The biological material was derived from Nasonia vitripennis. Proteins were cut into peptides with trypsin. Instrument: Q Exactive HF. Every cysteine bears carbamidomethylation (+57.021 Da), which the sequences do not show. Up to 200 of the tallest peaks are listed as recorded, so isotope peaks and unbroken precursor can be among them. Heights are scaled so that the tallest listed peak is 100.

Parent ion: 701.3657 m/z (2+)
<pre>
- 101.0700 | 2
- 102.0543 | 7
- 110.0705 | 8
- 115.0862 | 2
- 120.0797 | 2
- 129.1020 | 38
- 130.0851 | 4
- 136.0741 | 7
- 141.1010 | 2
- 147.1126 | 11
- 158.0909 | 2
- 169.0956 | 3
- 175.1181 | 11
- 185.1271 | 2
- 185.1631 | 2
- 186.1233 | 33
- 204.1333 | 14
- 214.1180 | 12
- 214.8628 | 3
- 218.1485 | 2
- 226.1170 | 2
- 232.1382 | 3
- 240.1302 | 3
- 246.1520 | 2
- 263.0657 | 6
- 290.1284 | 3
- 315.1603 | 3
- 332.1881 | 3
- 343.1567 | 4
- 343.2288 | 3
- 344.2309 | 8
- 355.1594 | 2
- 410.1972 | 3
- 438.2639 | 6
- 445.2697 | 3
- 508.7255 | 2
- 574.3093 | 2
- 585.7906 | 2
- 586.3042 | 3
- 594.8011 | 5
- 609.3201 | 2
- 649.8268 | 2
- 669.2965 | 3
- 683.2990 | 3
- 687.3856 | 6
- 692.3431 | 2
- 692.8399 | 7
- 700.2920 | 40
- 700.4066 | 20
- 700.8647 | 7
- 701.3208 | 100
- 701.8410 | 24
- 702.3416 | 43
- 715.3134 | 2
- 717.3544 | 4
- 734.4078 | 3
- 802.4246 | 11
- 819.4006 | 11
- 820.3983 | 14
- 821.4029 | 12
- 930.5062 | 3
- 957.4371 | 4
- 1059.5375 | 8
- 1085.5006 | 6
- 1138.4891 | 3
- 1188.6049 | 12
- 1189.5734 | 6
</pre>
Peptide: NVEEKDLELQGK, confident
Elemental formula: C59H100N16O23 | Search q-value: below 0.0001 | Neutral mass: 1400.717 Da
What each peak is: 129.1020 is y1-H2O, 186.1233 is a2, 204.1333 is y2, 214.1180 is b2, 1188.6049 is y10, 147.1126 is y1, 802.4246 is y7, 1059.5375 is y9, 692.8399 is precursor-NH3²⁺, 102.0543 is E immonium, 687.3856 is y6, 594.8011 is y10²⁺, 957.4371 is b8, 343.1567 is b3, 130.0851 is y1-NH3, 332.1881 is y3, 930.5062 is y8, 315.1603 is a3, 586.3042 is y10-NH3²⁺, 445.2697 is y4, 585.7906 is y10-H2O²⁺, 101.0700 is Q immonium, 692.3431 is precursor-H2O²⁺, 715.3134 is b6, 574.3093 is y5